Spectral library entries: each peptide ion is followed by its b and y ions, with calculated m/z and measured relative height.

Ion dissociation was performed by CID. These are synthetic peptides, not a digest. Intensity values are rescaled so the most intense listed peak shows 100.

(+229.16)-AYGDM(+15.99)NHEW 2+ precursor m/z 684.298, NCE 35
<peaks>
301.207 3 (b1)
334.140 1 (y2)
464.271 7 (b2)
471.199 4 (y3)
517.732 48 (b7++)
521.292 1 (b3)
582.253 100 (b8++)
585.242 2 (y4)
636.319 36 (b4)
732.277 11 (y5)
783.354 5 (b5)
897.397 17 (b6)
904.325 1 (y7)
1034.456 11 (b7)
1067.389 2 (y8)
</peaks>

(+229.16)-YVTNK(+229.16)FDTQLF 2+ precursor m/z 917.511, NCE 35
<peaks>
393.234 100 (b1)
492.302 3 (b2)
532.829 4 (b5++)
593.350 2 (b3)
606.363 3 (b6++)
621.340 1 (y8++)
663.877 43 (b7++)
671.864 1 (y9++)
707.393 2 (b4)
714.400 6 (b8++)
721.398 1 (y10++)
770.372 5 (y6)
778.430 45 (b9++)
834.972 62 (b10++)
1064.651 2 (b5)
1127.630 2 (y7)
1211.719 1 (b6)
1241.673 2 (y8)
1326.746 2 (b7)
1342.720 3 (y9)
1427.793 1 (b8)
1441.789 6 (y10)
</peaks>

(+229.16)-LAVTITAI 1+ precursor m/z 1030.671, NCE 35
<peaks>
343.254 7 (b1)
414.291 12 (b2)
513.360 24 (b3)
614.407 33 (b4)
688.424 2 (y7)
727.492 48 (b5)
828.539 60 (b6)
899.576 100 (b7)
</peaks>

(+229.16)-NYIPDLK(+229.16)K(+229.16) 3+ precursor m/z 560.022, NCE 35
<peaks>
344.213 3 (b1)
367.270 1 (y2++)
376.276 3 (y1)
423.812 100 (y3++)
507.276 6 (b2)
529.852 13 (y5++)
586.394 3 (y6++)
620.361 9 (b3)
651.895 3 (b7++)
667.926 5 (y7++)
832.440 25 (b5)
1058.697 2 (y5)
</peaks>

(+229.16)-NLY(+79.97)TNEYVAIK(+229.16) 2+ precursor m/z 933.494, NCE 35
<peaks>
344.213 33 (b1)
376.276 100 (y1)
411.768 1 (y5++)
457.297 24 (b2)
489.360 53 (y2)
533.311 2 (y7++)
560.397 82 (y3)
659.465 39 (y4)
700.327 32 (b3)
705.349 1 (y9++)
761.891 2 (y10++)
801.375 13 (b4)
822.529 43 (y5)
915.417 99 (b5)
951.571 11 (y6)
1044.460 41 (b6)
1065.614 18 (y7)
1166.662 27 (y8)
1207.523 43 (b7)
1306.592 67 (b8)
1377.629 66 (b9)
1409.692 26 (y9)
1490.713 60 (b10)
1522.776 27 (y10)
</peaks>